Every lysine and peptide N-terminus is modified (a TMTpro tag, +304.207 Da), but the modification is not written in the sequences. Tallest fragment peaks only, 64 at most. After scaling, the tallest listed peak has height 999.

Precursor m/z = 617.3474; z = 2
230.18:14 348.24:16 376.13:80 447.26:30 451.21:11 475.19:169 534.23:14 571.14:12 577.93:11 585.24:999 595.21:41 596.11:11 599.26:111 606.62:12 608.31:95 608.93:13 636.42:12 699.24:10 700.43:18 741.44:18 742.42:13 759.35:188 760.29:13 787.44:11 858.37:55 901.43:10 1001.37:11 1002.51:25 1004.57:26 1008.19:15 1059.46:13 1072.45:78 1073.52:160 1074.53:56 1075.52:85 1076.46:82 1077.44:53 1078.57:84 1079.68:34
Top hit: AVPQSGGTGR (confidence 99%)
Molecular formula: C45[13C]7H89N15[15N]2O17; Explained intensity: 24%; Bond coverage: 5 of 9; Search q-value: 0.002; From protein: BAG family molecular chaperone regulator 4 (Bag4, Q8CI61); Measured neutral mass: 1232.680 Da; Order not fixed by the main ion series: P3-S5, G9-R10
Annotated peaks:
759.35 y8
475.19 b2
608.31 precursor-H2O^2
376.13 b1
858.37 y9
1002.51 b8
760.29 y8 iso1
787.44 b5
901.43 b7

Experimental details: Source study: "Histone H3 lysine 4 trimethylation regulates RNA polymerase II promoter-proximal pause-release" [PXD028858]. Organism(s): Mus musculus. Sample conditions: strain: E14 embryonic stem cells, DPY30-mAID; material: cells; extract: immunoprecipitate; mixed conditions: vehicle (DMSO) 0 h and auxin 8 h; anti-RNA polymerase II and IgG control pull-downs. The enzyme used for digestion was trypsin. Instrument used: Orbitrap Fusion Lumos. Fragmentation used: CID. Fragment masses are of low resolution, good to about 0.5 m/z.